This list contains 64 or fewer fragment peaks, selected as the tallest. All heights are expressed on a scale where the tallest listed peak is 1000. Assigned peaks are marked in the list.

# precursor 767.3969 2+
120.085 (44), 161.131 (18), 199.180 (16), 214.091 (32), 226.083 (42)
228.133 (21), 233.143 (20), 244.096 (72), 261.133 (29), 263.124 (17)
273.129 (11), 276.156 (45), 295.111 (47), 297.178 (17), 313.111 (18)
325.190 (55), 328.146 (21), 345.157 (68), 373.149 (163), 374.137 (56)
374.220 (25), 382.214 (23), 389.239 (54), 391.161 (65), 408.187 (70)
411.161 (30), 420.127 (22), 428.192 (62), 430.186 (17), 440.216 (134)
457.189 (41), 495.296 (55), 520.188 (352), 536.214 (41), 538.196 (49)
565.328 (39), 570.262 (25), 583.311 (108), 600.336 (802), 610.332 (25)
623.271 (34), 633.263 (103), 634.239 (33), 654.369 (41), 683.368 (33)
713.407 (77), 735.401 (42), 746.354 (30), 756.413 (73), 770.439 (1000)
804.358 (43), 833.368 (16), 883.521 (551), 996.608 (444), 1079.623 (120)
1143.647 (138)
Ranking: no confident match
Neutral mass: 1532.779 Da

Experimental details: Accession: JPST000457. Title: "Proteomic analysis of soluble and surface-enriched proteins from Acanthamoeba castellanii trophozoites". Conditions of this sample: organism: Acanthamoeba castellanii; material: trophozoite cells; method: SDS-PAGE gel bands, nanoESI LC-MS/MS. Digestion was done with trypsin.